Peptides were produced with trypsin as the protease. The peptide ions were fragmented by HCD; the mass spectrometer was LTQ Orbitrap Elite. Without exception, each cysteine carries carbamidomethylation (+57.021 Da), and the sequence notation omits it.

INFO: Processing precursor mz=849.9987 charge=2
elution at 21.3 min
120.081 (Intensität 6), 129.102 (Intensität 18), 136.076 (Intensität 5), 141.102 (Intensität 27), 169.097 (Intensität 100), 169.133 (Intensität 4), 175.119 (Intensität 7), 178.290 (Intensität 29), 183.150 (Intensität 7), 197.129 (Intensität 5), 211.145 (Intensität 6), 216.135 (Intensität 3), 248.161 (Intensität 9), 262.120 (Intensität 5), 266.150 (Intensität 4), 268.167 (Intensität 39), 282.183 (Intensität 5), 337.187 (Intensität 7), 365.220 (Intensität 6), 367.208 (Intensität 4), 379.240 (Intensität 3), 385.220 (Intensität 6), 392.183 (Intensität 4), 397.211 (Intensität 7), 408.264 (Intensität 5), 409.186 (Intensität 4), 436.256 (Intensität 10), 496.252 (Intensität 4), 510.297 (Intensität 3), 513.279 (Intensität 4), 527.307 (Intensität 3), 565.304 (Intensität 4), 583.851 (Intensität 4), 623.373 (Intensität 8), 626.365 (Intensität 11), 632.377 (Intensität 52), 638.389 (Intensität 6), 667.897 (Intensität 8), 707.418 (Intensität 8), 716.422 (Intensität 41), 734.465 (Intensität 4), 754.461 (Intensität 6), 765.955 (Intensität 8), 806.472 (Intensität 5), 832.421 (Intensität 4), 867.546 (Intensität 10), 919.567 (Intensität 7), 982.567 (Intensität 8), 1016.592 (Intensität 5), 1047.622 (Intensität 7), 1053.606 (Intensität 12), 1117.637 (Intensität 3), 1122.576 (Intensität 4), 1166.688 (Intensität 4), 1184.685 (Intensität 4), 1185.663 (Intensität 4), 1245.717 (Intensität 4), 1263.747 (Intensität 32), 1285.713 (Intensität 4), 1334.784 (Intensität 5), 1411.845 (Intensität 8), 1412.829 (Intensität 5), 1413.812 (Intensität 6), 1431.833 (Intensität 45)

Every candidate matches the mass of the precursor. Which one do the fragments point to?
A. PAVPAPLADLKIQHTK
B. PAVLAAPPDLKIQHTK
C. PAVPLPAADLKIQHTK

Option A: PAVPAPLADLKIQHTK.

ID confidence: high, 99%
Fragment annotation:
129.10 → y(1)-18
141.10 → a(2)
169.10 → b(2)
169.13 → VP-28 internal
183.15 → PL-28 internal
197.13 → VP internal
211.15 → PL internal
248.16 → y(2)
266.15 → PAP internal
268.17 → b(3)
282.18 → APL internal
365.22 → b(4)
367.21 → y(3)-18
385.22 → y(3)
397.21 → PLAD internal
408.26 → a(5)
436.26 → b(5)
496.25 → y(4)-17
510.30 → PLADL internal
513.28 → y(4)
527.31 → y(9)^2+
565.30 → PAPLAD internal
583.85 → y(10)^2+
623.37 → y(11)-18^2+
626.37 → y(5)
632.38 → y(11)^2+
638.39 → PLADLK internal
667.90 → y(12)^2+
707.42 → y(13)-18^2+
716.42 → y(13)^2+
754.46 → y(6)
765.96 → y(14)^2+
867.55 → y(7)
982.57 → y(8)
1053.61 → y(9)
1166.69 → y(10)
1263.75 → y(11)
1334.78 → y(12)
1413.81 → y(13)-18
1431.83 → y(13)